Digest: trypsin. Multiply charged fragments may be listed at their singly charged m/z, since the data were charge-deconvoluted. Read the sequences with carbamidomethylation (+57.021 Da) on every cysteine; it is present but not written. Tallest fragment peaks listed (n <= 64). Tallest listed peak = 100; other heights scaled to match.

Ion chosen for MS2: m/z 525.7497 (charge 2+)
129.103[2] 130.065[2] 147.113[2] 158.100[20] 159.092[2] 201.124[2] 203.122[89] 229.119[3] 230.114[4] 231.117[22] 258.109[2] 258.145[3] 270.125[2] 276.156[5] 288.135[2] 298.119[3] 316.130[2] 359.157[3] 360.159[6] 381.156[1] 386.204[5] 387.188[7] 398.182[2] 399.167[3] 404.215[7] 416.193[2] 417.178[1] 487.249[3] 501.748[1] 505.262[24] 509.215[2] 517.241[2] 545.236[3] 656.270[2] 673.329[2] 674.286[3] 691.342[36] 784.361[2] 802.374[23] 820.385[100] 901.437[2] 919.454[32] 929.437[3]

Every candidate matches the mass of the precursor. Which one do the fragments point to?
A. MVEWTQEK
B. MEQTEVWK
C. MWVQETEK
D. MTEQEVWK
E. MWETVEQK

Final answer: A, MVEWTQEK. In terms of matched b and y ions, the counts are 9 for A, 2 for B, 4 for C, 2 for D and 3 for E.

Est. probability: 0.99
Peak identities:
147.113	y1
276.156	y2
404.215	y3
505.262	y4
691.342	y5
820.385	y6
919.454	y7
231.117	b2
360.159	b3
129.103	y1-H2O
258.145	y2-H2O
386.204	y3-H2O
387.188	y3-NH3
487.249	y4-H2O
673.329	y5-H2O
802.374	y6-H2O
901.437	y7-H2O
203.122	a2
517.241	p-NH3++
201.124	int(VE-CO)
229.119	int(VE)
230.114	int(TQ)
258.109	int(QE)
270.125	int(WT-H2O)
288.135	int(WT)
298.119	int(EW-H2O)
316.130	int(EW)
359.157	int(TQE)
398.182	int(WTQ-H2O)
399.167	int(EWT-H2O)
416.193	int(WTQ)
417.178	int(EWT)
545.236	int(EWTQ)
159.092	imm(W)